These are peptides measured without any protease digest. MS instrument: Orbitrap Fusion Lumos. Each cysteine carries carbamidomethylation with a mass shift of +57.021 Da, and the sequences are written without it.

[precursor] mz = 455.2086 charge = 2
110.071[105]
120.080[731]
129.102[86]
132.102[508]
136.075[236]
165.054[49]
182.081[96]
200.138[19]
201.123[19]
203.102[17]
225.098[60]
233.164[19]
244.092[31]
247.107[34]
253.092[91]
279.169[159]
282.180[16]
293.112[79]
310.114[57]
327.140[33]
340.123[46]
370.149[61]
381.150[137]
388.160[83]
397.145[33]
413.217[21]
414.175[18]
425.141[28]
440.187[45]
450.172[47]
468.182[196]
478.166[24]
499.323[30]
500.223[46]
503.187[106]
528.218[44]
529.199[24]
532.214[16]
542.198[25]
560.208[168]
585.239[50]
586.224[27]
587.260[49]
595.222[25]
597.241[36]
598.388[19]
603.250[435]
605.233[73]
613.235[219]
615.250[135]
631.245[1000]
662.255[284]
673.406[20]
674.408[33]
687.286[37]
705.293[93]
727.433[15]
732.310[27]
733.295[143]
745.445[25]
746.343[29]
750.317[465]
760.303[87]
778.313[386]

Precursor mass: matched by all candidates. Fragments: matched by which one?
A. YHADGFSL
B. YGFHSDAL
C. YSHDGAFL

The peptide is YSHDGAFL (C). b and y ions matched in the spectrum: 3 for A, 3 for B and 8 for C.

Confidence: 0.99
What each peak is: 110.07 (imm H); 120.08 (imm F); 132.10 (y1); 136.08 (imm Y); 225.10 (int SH); 244.09 (int DGA); 253.09 (int HD); 279.17 (y2); 310.11 (int HDG); 340.12 (int SHD); 370.15 (b3-H2O); 381.15 (int HDGA); 388.16 (b3); 397.15 (int SHDG); 503.19 (b4); 532.21 (a5); 542.20 (b5-H2O); 560.21 (b5); 603.25 (a6); 613.24 (b6-H2O); 631.25 (b6); 746.34 (y7); 750.32 (a7); 760.30 (b7-H2O); 778.31 (b7)